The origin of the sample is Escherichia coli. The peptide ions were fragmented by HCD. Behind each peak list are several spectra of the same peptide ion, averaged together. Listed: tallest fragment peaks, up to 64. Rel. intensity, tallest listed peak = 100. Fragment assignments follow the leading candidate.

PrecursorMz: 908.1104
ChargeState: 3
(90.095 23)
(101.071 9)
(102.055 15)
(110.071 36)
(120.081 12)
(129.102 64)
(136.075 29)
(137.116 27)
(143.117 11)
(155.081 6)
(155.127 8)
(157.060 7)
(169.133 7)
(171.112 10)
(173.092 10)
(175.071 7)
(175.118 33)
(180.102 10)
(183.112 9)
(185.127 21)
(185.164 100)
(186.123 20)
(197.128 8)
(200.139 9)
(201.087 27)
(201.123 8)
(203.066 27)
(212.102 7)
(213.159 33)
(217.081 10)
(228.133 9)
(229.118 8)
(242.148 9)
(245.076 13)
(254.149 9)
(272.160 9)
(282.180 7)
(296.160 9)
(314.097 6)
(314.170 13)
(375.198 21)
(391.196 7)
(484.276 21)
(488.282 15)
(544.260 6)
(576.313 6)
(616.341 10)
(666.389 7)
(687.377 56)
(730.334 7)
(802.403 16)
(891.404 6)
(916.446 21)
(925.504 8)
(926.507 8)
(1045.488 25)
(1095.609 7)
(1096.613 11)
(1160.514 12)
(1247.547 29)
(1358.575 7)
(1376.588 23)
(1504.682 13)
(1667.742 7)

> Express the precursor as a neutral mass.
The value is 2721.309 Da, the product of (m/z − 1.00728) and 3.

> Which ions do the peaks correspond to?
y1 +R at 175.118, y3 +AE at 375.198, y4 +I at 488.282, y5 +Q at 616.341, y6 +A at 687.377, y7 +D at 802.403, y8 +N at 916.446, y9 +E at 1045.488, y10 +D at 1160.514, y11 +S at 1247.547, y12 +E at 1376.588, y13 +K at 1504.682, y14 +Y at 1667.742, b2 +LV at 213.159, b5 +SDE at 544.260, y12-H2O at 1358.575, b3-H2O at 282.180, a2 at 185.164, int. AE-CO at 173.092, int. SD-CO at 175.071, int. IA at 185.127, int. GK at 186.123, int. NL-CO at 200.139, int. AE at 201.087, int. EV-CO at 201.123, int. SD at 203.066, int. ES at 217.081, int. NL at 228.133, int. EV at 229.118, int. QI at 242.148, int. DE at 245.076, int. IAE-H2O at 296.160, int. IAE at 314.170, int. NLY at 391.196, Imm-Q at 101.071, Imm-E at 102.055, Imm-Y at 136.075

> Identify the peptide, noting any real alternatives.
LVSDEVGKNLYKESDENDAQIAER (99%)

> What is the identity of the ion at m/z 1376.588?
m/z 1376.588 represents y12, namely the last 12 residues (ESDENDAQIAER), charge 1+.